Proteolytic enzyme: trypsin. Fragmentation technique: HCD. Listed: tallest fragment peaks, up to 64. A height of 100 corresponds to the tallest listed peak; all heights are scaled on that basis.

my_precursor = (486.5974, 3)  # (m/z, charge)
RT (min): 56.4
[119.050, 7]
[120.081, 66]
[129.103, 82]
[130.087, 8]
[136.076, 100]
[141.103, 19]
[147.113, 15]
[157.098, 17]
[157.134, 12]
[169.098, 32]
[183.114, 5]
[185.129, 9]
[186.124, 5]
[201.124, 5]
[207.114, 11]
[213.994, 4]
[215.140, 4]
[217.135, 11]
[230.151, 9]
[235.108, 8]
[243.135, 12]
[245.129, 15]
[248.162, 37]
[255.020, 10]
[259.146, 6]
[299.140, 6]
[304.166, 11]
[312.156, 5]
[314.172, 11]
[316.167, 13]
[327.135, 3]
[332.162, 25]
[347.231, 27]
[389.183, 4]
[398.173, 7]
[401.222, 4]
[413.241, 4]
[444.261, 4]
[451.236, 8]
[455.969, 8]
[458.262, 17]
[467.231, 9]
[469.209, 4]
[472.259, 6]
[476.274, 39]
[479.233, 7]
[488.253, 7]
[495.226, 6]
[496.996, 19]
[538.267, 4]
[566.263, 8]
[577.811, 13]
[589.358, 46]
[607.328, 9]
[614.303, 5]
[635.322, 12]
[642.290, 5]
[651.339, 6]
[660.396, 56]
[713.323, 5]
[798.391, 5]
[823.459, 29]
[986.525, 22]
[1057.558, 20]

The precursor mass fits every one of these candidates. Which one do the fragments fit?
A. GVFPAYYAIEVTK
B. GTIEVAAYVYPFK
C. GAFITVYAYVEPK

Final answer: A, GVFPAYYAIEVTK. Matched ions (b and y): 16 for A, 2 for B and 1 for C.

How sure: confident
Annotated peaks:
- imm. F, 120.081
- a2, 129.103
- y1-NH3, 130.087
- imm. Y, 136.076
- internal PA-CO, 141.103
- y1, 147.113
- b2, 157.098
- internal AI-CO, 157.134
- internal PA, 169.098
- internal VT-H2O, 183.114
- internal AI, 185.129
- internal VT, 201.124
- internal AY-CO, 207.114
- internal IE-CO, 215.140
- internal FP-CO, 217.135
- y2-H2O, 230.151
- internal AY, 235.108
- internal IE, 243.135
- internal FP, 245.129
- y2, 248.162
- internal YY-CO, 299.140
- b3, 304.166
- internal AIE, 314.172
- internal FPA, 316.167
- internal YY, 327.135
- internal PAY, 332.162
- y3, 347.231
- internal AYY, 398.173
- b4, 401.222
- internal AIEV, 413.241
- a5, 444.261
- y4-H2O, 458.262
- internal AYYA, 469.209
- b5, 472.259
- y4, 476.274
- internal FPAY, 479.233
- internal PAYY, 495.226
- internal PAYYA, 566.263
- y10^2, 577.811
- y5, 589.358
- a6, 607.328
- b6, 635.322
- y6, 660.396
- b7, 798.391
- y7, 823.459
- y8, 986.525
- y9, 1057.558